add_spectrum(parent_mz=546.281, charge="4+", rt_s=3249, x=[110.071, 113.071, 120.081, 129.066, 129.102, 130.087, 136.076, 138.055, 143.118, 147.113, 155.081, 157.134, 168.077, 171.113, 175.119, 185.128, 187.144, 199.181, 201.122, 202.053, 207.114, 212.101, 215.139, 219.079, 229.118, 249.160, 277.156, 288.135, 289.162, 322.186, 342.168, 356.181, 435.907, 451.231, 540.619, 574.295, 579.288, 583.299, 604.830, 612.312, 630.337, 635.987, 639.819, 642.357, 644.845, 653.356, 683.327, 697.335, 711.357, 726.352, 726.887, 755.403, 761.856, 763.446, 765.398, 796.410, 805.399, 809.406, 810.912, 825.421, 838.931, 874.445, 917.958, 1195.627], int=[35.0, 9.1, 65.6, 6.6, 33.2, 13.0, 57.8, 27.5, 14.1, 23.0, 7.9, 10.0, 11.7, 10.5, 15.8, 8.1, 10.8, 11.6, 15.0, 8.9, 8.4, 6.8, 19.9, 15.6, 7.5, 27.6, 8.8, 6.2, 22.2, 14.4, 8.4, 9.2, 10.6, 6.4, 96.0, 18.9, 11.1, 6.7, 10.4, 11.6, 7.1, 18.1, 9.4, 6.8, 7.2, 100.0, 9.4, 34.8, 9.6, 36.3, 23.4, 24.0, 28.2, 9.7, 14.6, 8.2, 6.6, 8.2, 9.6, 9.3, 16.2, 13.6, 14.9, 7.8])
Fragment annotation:
- y1 +R, 175.119
- y2 +N, 289.162
- y5 +GLD, 574.295
- y6 +H, 711.357
- y6++, 356.181
- y13++, 765.398
- y14++ +F, 838.931
- y15++ +A, 874.445
- y15+++, 583.299
- y16++ +S, 917.958
- y16+++, 612.312
- y17+++ +A, 635.987
- b2 +LY, 277.156
- b14-NH3++, 796.410
- a2, 249.160
- imm H, 110.071
- imm F, 120.081
- imm Y, 136.076
First choice: LYASAFSERYLGLHGLDNR (0.99)
Elemental formula: C98H148N28O29
Theoretical neutral mass: 2181.0967 Da
Explained intensity: 32%
Backbone bonds with an ion: 9 of 18
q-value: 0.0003
Precursor neutral mass: 2181.095 Da
Order not shown by the fragments: L1-Y2, S7-L13, G15-D17

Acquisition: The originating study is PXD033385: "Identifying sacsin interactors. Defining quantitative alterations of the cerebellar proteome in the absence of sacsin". Species listed for the study: Homo sapiens and Mus musculus. The proteins underwent trypsin digestion. Fragmentation method: HCD.